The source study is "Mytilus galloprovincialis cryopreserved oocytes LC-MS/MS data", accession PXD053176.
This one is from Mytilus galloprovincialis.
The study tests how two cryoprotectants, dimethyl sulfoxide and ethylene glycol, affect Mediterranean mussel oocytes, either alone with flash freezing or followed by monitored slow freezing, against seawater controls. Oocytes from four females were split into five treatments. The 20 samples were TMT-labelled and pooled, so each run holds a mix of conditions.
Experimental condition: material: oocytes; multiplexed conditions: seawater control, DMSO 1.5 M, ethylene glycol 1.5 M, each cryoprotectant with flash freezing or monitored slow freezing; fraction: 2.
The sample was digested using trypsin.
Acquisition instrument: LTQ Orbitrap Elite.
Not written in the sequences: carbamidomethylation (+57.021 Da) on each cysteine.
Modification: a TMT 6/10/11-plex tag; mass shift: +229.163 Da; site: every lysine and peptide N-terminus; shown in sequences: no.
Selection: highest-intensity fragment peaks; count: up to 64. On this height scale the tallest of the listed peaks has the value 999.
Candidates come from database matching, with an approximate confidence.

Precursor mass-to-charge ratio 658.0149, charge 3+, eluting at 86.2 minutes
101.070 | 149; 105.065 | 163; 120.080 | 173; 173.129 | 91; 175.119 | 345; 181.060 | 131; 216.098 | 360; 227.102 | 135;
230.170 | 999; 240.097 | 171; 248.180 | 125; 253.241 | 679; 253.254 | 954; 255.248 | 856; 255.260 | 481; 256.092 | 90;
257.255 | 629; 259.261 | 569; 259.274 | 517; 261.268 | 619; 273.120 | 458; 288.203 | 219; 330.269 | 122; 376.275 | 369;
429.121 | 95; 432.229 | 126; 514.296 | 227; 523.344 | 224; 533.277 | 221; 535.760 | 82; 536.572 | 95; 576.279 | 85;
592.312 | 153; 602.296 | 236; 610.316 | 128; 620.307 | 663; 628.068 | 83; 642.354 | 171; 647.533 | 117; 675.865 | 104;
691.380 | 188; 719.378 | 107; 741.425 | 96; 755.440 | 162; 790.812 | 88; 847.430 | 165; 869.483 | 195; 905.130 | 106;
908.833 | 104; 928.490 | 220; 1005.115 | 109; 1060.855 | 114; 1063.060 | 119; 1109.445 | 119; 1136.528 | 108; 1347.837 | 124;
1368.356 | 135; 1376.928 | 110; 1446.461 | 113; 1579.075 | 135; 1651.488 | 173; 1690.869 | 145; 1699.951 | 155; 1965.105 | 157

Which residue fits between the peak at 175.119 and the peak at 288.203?
Difference 113.084, in line with leucine or isoleucine (L/I) (residue mass 113.084).

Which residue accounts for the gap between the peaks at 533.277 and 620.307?
The gap comes to 87.030. The residue that fits is serine (S), residue mass 87.032.

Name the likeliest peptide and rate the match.
SDTSVQQQNIQPELR [very high]

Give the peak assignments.
230.17	tag ion
620.31	b4
175.12	y1
602.30	b4-H2O
514.30	y4
533.28	b3
288.20	y2
869.48	y7
691.38	a5
642.35	y5
847.43	b6
755.44	y6
592.31	a4
101.07	imm Q
432.23	b2
719.38	b5

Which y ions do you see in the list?
y1, y2, y4, y5, y6 and y7.

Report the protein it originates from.
Calcium signal-modulating cyclophilin ligand (MGAL_10B079874, A0A8B6GUM9), residues 85 to 99.

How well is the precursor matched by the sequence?
+0.2 ppm, based on a calculated m/z of 658.0148.